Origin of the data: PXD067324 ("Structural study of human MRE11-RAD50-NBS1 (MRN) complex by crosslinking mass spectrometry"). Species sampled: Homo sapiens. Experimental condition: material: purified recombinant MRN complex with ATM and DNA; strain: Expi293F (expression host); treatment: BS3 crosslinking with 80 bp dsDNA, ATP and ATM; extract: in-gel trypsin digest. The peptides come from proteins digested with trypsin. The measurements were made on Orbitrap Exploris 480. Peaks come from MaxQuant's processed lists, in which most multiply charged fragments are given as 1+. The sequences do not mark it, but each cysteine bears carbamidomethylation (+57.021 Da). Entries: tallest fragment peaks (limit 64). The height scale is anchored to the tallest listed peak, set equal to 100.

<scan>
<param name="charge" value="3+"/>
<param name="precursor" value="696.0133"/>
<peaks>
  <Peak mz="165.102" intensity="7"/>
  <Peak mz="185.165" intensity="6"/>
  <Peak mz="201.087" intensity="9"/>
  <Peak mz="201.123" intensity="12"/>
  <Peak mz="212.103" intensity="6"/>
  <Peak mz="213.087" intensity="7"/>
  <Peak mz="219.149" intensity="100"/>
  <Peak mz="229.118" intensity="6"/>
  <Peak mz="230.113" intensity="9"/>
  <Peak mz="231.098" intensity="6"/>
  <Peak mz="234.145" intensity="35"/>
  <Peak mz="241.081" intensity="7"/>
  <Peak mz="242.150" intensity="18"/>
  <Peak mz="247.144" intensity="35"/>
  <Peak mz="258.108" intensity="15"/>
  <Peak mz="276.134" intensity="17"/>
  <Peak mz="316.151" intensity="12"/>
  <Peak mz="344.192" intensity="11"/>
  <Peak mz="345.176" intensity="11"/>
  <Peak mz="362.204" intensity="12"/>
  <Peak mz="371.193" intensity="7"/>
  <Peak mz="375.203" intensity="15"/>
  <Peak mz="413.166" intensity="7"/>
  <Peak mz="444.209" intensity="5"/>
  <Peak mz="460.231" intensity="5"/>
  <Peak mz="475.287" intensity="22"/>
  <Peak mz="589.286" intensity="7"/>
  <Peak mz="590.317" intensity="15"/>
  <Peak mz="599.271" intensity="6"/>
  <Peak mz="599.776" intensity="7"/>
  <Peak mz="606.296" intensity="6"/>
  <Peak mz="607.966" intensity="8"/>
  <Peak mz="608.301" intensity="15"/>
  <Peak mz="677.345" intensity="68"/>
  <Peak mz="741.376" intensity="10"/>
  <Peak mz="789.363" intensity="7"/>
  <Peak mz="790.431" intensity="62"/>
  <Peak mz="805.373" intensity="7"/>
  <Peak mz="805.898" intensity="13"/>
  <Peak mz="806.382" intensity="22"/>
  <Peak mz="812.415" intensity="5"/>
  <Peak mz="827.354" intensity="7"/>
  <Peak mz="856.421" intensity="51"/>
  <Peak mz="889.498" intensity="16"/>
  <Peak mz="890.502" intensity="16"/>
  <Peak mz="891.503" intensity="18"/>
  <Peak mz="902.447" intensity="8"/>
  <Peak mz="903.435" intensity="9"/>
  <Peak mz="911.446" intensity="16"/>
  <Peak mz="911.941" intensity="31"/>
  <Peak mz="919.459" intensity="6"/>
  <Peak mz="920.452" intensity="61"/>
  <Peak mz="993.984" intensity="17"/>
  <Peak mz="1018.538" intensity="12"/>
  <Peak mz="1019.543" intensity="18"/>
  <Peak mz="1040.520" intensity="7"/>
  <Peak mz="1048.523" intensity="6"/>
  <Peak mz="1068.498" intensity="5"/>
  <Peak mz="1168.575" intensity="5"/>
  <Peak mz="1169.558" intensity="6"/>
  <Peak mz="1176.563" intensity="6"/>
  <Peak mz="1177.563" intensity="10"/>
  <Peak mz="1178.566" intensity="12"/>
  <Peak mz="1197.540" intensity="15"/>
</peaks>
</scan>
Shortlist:
- VFQTEAELQEVISDLQSK + a sodium ion in place of a proton (+21.982 Da) (site open) (high)
Protein's organism: Homo sapiens
Fragment assignments: y2 at 234.145 | y3 at 362.204 | y4 at 475.287 | y5 at 590.317 | y6 at 677.345 | y7 at 790.431 | y8 at 889.498 | y9 at 1040.520 | y10 at 1168.575 | y13++ at 741.376 | y14++ at 805.898 | y15++ at 856.421 | y16++ at 920.452 | y17++ at 993.984 | b2 at 247.144 | b3 at 375.203 | b7 at 805.373 | b10 at 1197.540 | y3-H2O at 344.192 | y3-NH3 at 345.176 | y16-H2O++ at 911.446 | y16-NH3++ at 911.941 | a2 at 219.149 | internal-EA at 201.087 | internal-IS at 201.123 | internal-QT-H2O at 212.103 | internal-TE-H2O at 213.087 | internal-DL at 229.118 | internal-QT at 230.113 | internal-TE at 231.098 | internal-LQ at 242.150 | internal-FQ at 276.134 | internal-ISD at 316.151 | internal-ELQ at 371.193 | internal-SDLQ at 444.209 | y8 13C at 890.502 | y8 13C2 at 891.503